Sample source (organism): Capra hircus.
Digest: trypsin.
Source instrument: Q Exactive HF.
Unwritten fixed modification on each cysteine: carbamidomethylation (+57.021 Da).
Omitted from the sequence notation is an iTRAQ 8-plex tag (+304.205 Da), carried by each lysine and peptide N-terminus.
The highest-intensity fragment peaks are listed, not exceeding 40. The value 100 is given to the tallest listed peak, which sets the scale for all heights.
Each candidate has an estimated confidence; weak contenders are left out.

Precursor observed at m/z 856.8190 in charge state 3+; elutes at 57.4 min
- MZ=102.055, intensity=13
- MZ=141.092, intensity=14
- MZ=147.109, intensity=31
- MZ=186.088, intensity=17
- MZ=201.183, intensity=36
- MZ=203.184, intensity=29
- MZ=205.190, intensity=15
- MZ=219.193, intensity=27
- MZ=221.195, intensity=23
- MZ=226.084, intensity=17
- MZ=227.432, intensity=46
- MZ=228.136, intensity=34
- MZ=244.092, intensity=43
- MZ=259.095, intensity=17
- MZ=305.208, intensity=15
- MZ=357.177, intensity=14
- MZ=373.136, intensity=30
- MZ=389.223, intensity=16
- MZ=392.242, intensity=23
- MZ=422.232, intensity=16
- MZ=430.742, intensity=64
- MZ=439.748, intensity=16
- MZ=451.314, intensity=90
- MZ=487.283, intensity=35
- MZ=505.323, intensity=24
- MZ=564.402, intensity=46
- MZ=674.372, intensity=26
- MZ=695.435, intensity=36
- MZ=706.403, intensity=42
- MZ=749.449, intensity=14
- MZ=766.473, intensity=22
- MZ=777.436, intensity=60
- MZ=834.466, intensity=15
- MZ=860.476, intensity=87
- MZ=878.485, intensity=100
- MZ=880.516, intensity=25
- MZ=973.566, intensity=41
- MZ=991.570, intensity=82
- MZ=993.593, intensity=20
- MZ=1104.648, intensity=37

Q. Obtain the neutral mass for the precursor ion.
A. By the relation M = (m/z − 1.00728) × 3, M is 2567.435 Da.

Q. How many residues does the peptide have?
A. The peptide is 18 residues long.

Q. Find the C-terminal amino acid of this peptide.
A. K = lysine.

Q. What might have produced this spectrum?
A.
#1 SLSNATIINEEVLNAMLK - 0.99

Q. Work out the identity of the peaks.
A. 102.06 Imm-E | 244.09 int(NE) | 305.21 cleaved tag | 392.24 b(1)+ | 451.31 y(1)+ | 505.32 b(2)+ | 564.40 y(2)+ | 695.44 y(3)+ | 706.40 b(4)+ | 749.45 y(4)-NH3+ | 766.47 y(4)+ | 777.44 b(5)+ | 860.48 b(6)-H2O+ | 878.49 b(6)+ | 880.52 y(5)+ | 973.57 b(7)-H2O+ | 991.57 b(7)+ | 993.59 y(6)+ | 1104.65 b(8)+

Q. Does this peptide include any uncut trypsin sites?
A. None.

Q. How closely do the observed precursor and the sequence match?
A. Referenced to the computed m/z of 856.8224, the error is -4.0 ppm.